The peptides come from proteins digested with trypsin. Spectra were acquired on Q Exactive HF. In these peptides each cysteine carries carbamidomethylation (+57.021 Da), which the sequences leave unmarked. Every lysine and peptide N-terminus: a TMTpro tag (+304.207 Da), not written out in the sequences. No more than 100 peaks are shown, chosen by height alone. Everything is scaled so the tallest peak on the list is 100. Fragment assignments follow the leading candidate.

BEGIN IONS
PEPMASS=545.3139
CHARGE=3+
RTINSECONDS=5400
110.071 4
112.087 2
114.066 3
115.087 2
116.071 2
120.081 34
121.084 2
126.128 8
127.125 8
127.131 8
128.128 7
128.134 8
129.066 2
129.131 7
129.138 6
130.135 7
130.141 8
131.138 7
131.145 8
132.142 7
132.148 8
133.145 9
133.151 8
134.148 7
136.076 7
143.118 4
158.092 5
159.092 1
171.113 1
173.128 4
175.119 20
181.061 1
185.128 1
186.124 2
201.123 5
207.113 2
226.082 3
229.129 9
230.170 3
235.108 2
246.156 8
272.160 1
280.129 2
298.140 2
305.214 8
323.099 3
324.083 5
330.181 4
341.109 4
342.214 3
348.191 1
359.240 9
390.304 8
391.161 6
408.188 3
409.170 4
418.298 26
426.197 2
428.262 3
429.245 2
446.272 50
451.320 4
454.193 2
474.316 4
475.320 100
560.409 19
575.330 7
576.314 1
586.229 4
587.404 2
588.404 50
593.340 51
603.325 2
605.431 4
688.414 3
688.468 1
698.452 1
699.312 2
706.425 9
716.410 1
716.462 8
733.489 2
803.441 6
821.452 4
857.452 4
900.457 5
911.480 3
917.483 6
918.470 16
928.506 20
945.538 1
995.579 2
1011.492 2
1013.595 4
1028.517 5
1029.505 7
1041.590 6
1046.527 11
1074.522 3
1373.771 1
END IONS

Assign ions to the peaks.
- 175.12: y1 +R
- 246.16: y2 +A
- 359.24: y3 +L
- 446.27: y4 +S
- 593.34: y5 +F
- 706.43: y6 +L
- 821.45: y7 +D
- 918.47: y8 +N[Ammonia-loss]
- 1046.53: y9 +Q
- 418.30: b1 +L
- 475.32: b2 +G
- 588.40: b3 +L
- 716.46: b4 +Q
- 928.51: b6 +N[Ammonia-loss]D
- 1041.59: b7 +L
- 158.09: y1-17
- 229.13: y2-17
- 342.21: y3-17
- 428.26: y4-18
- 429.25: y4-17
- 575.33: y5-18
- 576.31: y5-17
- 688.41: y6-18
- 803.44: y7-18
- 900.46: y8-18
- 1028.52: y9-18
- 1029.51: y9-17
- 698.45: b4-18
- 911.48: b6-17
- 390.30: a1
- 560.41: a3
- 688.47: a4
- 1013.60: a7
- 143.12: internal GL-28
- 171.11: internal GL
- 173.13: internal SL-28
- 185.13: internal LA
- 201.12: internal SL
- 207.11: internal FS-28
- 226.08: internal QN[Ammonia-loss]
- 235.11: internal FS
- 272.16: internal SLA
- 330.18: internal LFS-18
- 341.11: internal QN[Ammonia-loss]D
- 348.19: internal LFS
- 454.19: internal LQN[Ammonia-loss]D
- 112.09: immonium R-17
- 120.08: immonium F
- 305.21: intact tag
- 126.13: reporter ion
- 127.13: reporter ion
- 127.13: reporter ion
- 128.13: reporter ion
- 128.13: reporter ion
- 129.13: reporter ion
- 129.14: reporter ion
- 130.14: reporter ion
- 130.14: reporter ion
- 131.14: reporter ion
- 131.15: reporter ion
- 132.14: reporter ion
- 132.15: reporter ion
- 133.15: reporter ion
- 133.15: reporter ion
- 134.15: reporter ion
- 121.08: immonium F 13C

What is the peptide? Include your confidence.
LGLQN[Ammonia-loss]DLFSLAR
Certainty: 90%

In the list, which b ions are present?
b1, b2, b3, b4, b6 and b7.

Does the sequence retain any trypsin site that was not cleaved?
No missed cleavages.

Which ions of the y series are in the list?
y1, y2, y3, y4, y5, y6, y7, y8 and y9.